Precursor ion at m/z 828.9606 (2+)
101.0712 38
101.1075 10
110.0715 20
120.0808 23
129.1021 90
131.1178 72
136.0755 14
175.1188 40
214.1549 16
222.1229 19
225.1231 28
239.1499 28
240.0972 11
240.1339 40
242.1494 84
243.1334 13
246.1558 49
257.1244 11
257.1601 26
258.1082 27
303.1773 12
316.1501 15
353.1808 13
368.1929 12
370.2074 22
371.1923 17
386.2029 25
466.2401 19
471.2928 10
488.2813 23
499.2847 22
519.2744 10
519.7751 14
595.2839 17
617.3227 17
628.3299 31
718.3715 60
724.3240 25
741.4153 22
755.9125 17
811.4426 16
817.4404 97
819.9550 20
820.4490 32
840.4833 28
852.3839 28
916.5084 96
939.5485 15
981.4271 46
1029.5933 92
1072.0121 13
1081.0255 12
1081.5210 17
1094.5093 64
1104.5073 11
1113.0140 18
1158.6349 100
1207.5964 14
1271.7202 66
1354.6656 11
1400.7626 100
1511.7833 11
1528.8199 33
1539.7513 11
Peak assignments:
y12 1400.7626
y10 1158.6349
y7 817.4404
y8 916.5084
y9 1029.5933
y11 1271.7202
y6 718.3715
y2 246.1558
y1 175.1188
b2-17 240.1339
Imm-Q 101.0712
y13 1528.8199
parent-17^2+ 820.4490
b5 628.3299
internal-EL-18 225.1231
b7 840.4833
b2-18 239.1499
internal-QE 258.1082
b2 257.1601
b3 386.2029
y4 488.2813
b6 741.4153
b4 499.2847
parent-18^2+ 819.9550
y13-18^2+ 755.9125
y5 617.3227
internal-QEL 371.1923
b8 939.5485
internal-QEL-18 353.1808
internal-EL 243.1334
b3-18 368.1929
y13-17 1511.7833
internal-QE-18 240.0972
a1 101.1075
a4 471.2928
Proposed peptides: {"KQELELVVTELEAR": "99%"}
Modifications: none | Molecular formula: C72H125N19O25 | Calculated monoisotopic mass: 1655.9094 Da | Precursor mass error: -1.7 ppm | Share of listed intensity explained: 63% | Bonds covered: 12 of 13 | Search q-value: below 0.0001 | Protein match: Myosin-14 (Myh14, Q6URW6) | Protein positions: 938-951 | Neutral mass: 1655.907 Da
Probable second peptide in the scan: LQQLFNHTM[+15.9949]FILEQEEYQR [z=3] - b2 242.1494, y2 303.1773, b3 370.2074, y3 466.2401, y4 595.2839, y5 724.3240, y6 852.3839, y7 981.4271, y8 1094.5093, y9 1207.5964, y10 1354.6656

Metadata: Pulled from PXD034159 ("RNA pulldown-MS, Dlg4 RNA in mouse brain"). organism=Mus musculus. Peptides were produced with trypsin as the protease. The mass spectrometer was Q Exactive HF.